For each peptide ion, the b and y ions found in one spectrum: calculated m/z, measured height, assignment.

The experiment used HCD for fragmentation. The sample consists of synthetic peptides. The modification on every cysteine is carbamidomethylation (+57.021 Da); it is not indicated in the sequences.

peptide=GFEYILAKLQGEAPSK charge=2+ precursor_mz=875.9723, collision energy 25
147.113	8	y1+
205.097	12	b2+
234.145	2	y2+
331.198	100	y3+
334.140	25	b3+
402.235	74	y4+
497.203	48	b4+
531.277	3	y5+
571.332	3	y11++
588.299	40	y6+
610.287	52	b5+
627.874	17	y12++
709.406	47	y13++
716.357	33	y7+
723.371	38	b6+
773.927	24	y14++
794.408	45	b7+
829.441	65	y8+
847.462	3	y15++
922.503	3	b8+
957.536	65	y9+
1028.573	91	y10+
1035.587	29	b9+
1141.658	80	y11+
1163.646	21	b10+
1254.742	22	y12+
1349.710	28	b12+
1417.805	7	y13+
1420.747	34	b13+

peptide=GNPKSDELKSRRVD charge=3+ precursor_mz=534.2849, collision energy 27
134.045	2	y1+
172.072	14	b2+
437.267	11	y7++
484.251	2	b5+
501.788	13	y8++
559.302	6	y9++
599.278	2	b6+
602.818	56	y10++
666.865	20	y11++
715.392	100	y12++
728.321	2	b7+

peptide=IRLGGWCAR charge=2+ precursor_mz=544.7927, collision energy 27
175.119	52	y1+
246.156	9	y2+
249.163	5	b5++
270.192	35	b2+
383.277	6	b3+
406.187	6	y3+
422.218	7	b7++
440.298	5	b4+
488.251	14	y8++
592.266	7	y4+
649.287	7	y5+
683.399	16	b6+
706.309	43	y6+
819.393	100	y7+
843.429	22	b7+
914.466	32	b8+

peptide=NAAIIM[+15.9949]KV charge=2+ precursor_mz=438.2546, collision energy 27
118.086	7	y1+
186.087	74	b2+
246.181	23	y2+
257.124	49	b3+
310.196	10	y5++
345.715	1	y6++
370.208	11	b4+
381.233	2	y7++
393.217	37	y3+
483.293	2	b5+
506.301	66	y4+
619.385	70	y5+
630.328	3	b6+
690.422	100	y6+
761.459	13	y7+

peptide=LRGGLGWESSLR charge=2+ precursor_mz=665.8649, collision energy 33
175.119	100	y1+
270.192	12	b2+
288.203	15	y2+
462.267	41	y4+
591.310	10	y5+
834.410	23	y7+
869.463	35	b8+
947.495	9	y8+
1043.527	11	b10+
1061.537	64	y10+
1156.611	38	b11+

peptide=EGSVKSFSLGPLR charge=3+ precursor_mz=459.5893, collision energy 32
175.119	13	y1+
187.071	1	b2+
193.132	14	y3++
221.642	6	y4++
274.103	1	b3+
278.184	1	y5++
288.203	10	y2+
373.172	1	b4+
385.256	32	y3+
442.277	100	y4+
501.267	1	b5+
502.798	3	y9++
555.361	24	y5+
588.299	1	b6+
595.848	1	y11++
624.359	3	y12++
642.393	11	y6+
735.367	1	b7+
789.462	2	y7+
822.399	2	b8+
876.494	6	y8+
1004.589	1	y9+

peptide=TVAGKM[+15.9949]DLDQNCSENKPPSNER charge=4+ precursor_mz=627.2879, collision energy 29
175.119	2	y1+
201.123	28	b2+
272.160	2	b3+
350.175	8	y6++
471.244	2	y8++
520.567	2	y13+++
535.765	3	y9++
579.281	12	y10++
595.280	2	b11++
602.289	5	y5+
659.296	8	y11++
699.342	26	y6+
716.318	10	y12++
719.339	2	b7+
726.656	4	y18+++
745.664	13	y19+++
769.343	100	y20+++
780.347	11	y13++
783.332	3	b14++
802.366	2	y21+++
832.423	5	b8+
837.860	8	y14++
894.402	2	y15++
947.450	3	b9+
951.916	3	y16++
1025.434	4	y17++

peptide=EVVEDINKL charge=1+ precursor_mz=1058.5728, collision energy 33
229.118	100	b2+
260.197	28	y2+
328.187	40	b3+
374.240	39	y3+
457.229	35	b4+
487.324	18	y4+
572.256	84	b5+
602.351	21	y5+
685.340	16	b6+
731.393	13	y6+
799.383	4	b7+
830.462	14	y7+
927.478	3	b8+

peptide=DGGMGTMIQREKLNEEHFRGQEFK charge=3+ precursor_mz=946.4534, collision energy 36
147.113	38	y1+
173.056	28	b2+
230.077	100	b3+
294.181	48	y2+
361.118	7	b4+
418.139	6	b5+
423.224	6	y3+
519.187	8	b6+
524.770	13	y8++
589.291	7	y9++
608.304	12	y5+
653.812	3	y10++
709.350	9	b13++
710.834	10	y11++
764.405	11	y6+
767.376	13	y12++
831.423	10	y13++
911.473	22	y7+
963.943	5	b17++
973.995	6	y15++
1038.025	14	y16++
1048.532	23	y8+
1094.567	20	y17++
1115.528	4	b19++
1160.087	20	y18++
1176.514	6	b11+
1177.575	11	y9+
1210.611	8	y19++
1239.121	30	y20++
1272.590	11	b22++
1304.609	9	b12+
1304.642	9	y21++
1333.152	9	y22++
1420.660	4	y11+

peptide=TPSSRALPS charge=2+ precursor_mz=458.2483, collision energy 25
106.050	1	y1+
199.108	15	b2+
203.103	95	y2+
286.140	1	b3+
300.659	1	b6++
316.187	2	y3+
357.201	14	b7++
359.198	3	y7++
373.172	1	b4+
405.727	14	b8++
407.725	97	y8++
529.273	1	b5+
543.325	2	y5+
600.310	4	b6+
630.357	8	y6+
713.394	100	b7+
717.389	46	y7+
814.442	10	y8+

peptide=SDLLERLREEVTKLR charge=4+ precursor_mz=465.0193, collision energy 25
175.119	4	y1+
203.066	15	b2+
208.653	2	y3++
259.176	6	y4++
288.203	11	y2+
308.711	12	y5++
316.150	3	b3+
373.232	3	y6++
381.900	1	y9+++
416.298	10	y3+
433.933	12	y10+++
437.753	2	y7++
447.577	1	b11+++
476.948	7	y11+++
481.260	1	b12+++
514.642	29	y12+++
517.346	6	y4+
552.337	100	y13+++
556.807	3	b9++
561.653	1	b14+++
590.679	43	y14+++
621.328	18	b10++
670.862	12	b11++
721.386	7	b12++

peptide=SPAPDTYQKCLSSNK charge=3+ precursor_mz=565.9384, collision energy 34
131.081	3	y2++
147.113	29	y1+
185.092	59	b2+
256.129	25	b3+
261.156	9	y2+
348.188	9	y3+
418.718	4	y7++
435.220	14	y4+
548.304	5	y5+
569.257	4	b6+
614.803	18	y10++
672.317	13	y11++
708.334	22	y6+
720.843	100	y12++
756.362	48	y13++
836.429	10	y7+
964.488	8	y8+
1127.551	6	y9+

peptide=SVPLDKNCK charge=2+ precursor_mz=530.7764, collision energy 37
147.113	19	y1+
187.108	16	b2+
284.160	1	b3+
307.143	12	y2+
389.200	8	y6++
421.186	25	y3+
437.726	100	y7++
487.260	1	y8++
549.281	24	y4+
664.308	59	y5+
777.392	43	y6+
874.445	46	y7+

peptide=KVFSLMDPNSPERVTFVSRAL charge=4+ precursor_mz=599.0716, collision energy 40
132.102	13	y1+
203.139	4	y2+
228.171	6	b2+
359.240	2	y3+
375.239	9	b3+
425.579	2	y11+++
446.272	32	y4+
462.271	7	b4+
524.817	16	y9++
524.955	4	y14+++
545.341	24	y5+
575.355	38	b5+
589.338	13	y10++
637.864	100	y11++
681.380	71	y12++
692.409	20	y6+
706.396	11	b6+
738.402	58	y13++
786.928	67	y14++
793.457	18	y7+
821.423	32	b7+
844.442	5	y15++
892.525	9	y8+